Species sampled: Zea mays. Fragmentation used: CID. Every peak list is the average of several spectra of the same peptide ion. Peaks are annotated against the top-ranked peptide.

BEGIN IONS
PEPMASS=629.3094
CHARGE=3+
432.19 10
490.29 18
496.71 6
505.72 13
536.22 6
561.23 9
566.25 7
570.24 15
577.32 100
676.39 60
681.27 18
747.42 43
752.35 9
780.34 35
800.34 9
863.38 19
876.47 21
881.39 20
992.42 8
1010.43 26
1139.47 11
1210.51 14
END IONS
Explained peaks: 490.29 y4, 577.32 y5, 676.39 y6, 747.42 y7, 876.47 y8, 566.25 b5, 681.27 b6, 780.34 b7, 881.39 b8, 1010.43 b9, 505.72 b9++, 1139.47 b10, 570.24 b10++, 1210.51 b11, 863.38 b8-H2O, 432.19 b8-H2O++, 992.42 b9-H2O, 496.71 b9-H2O++, 561.23 b10-H2O++, 752.35 a7
Peptide: LGEHEDVTEEAVSTTLR (99%)
Mods: none; Elemental formula: C78H128N22O32; Cleavages seen: 9 of 16